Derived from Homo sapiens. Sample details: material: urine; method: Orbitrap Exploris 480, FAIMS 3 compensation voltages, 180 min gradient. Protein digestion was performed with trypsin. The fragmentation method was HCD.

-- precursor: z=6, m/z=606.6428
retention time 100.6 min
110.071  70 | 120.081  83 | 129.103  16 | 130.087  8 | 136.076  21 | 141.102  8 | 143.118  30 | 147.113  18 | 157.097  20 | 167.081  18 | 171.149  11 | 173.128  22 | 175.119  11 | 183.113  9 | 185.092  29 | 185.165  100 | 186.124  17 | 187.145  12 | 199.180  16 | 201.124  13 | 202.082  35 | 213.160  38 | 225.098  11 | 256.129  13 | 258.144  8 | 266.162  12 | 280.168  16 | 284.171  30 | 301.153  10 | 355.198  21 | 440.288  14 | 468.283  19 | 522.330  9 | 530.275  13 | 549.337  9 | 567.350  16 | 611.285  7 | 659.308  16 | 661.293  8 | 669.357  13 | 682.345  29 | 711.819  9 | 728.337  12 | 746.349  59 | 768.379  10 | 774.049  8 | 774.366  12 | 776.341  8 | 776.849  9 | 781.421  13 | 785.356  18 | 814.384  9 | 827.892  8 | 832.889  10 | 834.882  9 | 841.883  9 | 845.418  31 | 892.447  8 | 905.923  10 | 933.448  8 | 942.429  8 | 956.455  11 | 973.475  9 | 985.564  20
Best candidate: VLPSLGISN(deam)VFTSHADLSGISNHSNIQVSEM(ox)VHK
Estimated probability: 0.30
Other contenders: VLPSLGISNVFTSHADLSGISN(deam)HSNIQVSEM(ox)VHK, 0.25; VLPSLGISNVFTSHADLSGISNHSN(deam)IQVSEM(ox)VHK, 0.20; anything else, 0.25
Labelled peaks (top candidate):
110.071  70 imm(H) | 120.081  83 imm(F) | 129.103  16 y1-H2O | 130.087  8 y1-NH3 | 136.076  21 ? | 141.102  8 ? | 143.118  30 ? | 147.113  18 y1 | 157.097  20 int(PS-CO) | 167.081  18 int(PS-H2O) | 171.149  11 ? | 173.128  22 int(SL-CO) | 175.119  11 ? | 183.113  9 int(SL-H2O) | 185.092  29 int(PS) | 185.165  100 a2 | 186.124  17 ? | 187.145  12 ? | 199.180  16 ? | 201.124  13 int(SL) | 202.082  35 int(SN) | 213.160  38 b2 | 225.098  11 int(SH) | 256.129  13 ? | 258.144  8 int(SLG) | 266.162  12 y2-H2O | 280.168  16 ? | 284.171  30 y2 | 301.153  10 ? | 355.198  21 int(PSLG) | 440.288  14 ? | 468.283  19 int(PSLGI) | 522.330  9 ? | 530.275  13 y4 | 549.337  9 b6-H2O | 567.350  16 b6 | 611.285  7 ? | 659.308  16 ? | 661.293  8 ? | 669.357  13 ? | 682.345  29 ? | 711.819  9 ? | 728.337  12 y6-H2O | 746.349  59 y6 | 768.379  10 ? | 774.049  8 ? | 774.366  12 ? | 776.341  8 ? | 776.849  9 ? | 781.421  13 y7-CH4SO | 785.356  18 ? | 814.384  9 ? | 827.892  8 ? | 832.889  10 ? | 834.882  9 ? | 841.883  9 ? | 845.418  31 y7 | 892.447  8 ? | 905.923  10 ? | 933.448  8 y17-NH3²⁺ | 942.429  8 ? | 956.455  11 y8-NH3 | 973.475  9 y8 | 985.564  20 ?